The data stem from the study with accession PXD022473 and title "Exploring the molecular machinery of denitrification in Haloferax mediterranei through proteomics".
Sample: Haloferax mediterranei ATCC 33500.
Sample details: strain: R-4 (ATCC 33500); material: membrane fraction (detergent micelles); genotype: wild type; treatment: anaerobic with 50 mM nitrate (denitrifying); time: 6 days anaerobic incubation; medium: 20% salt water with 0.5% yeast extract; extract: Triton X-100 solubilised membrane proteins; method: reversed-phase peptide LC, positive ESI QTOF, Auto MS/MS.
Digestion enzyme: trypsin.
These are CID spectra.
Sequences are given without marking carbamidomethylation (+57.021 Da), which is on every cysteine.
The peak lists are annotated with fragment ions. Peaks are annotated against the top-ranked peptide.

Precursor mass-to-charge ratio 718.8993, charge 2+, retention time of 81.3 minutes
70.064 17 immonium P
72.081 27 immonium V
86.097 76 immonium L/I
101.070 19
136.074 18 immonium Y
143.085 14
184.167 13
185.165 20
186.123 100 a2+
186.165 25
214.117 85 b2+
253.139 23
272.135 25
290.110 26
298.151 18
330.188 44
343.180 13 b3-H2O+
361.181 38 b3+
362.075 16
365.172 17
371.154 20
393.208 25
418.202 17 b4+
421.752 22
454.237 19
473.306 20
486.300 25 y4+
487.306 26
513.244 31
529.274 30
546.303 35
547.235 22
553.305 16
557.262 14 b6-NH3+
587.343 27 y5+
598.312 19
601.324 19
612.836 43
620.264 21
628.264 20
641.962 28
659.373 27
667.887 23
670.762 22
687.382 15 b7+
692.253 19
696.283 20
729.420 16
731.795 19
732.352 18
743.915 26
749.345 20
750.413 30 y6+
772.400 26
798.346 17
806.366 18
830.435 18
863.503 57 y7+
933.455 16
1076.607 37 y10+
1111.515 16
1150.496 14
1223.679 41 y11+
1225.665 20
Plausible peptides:
1. NVFGGVLYTPTIR (confidence 99%)
Modified residues: none
Molecular formula: C67H105N17O18
Matched intensity: 38%
Protein: FAD-dependent oxidoreductase (fixC, I3R5W1)
Taxon: Haloferax mediterranei
Measured neutral mass: 1435.784 Da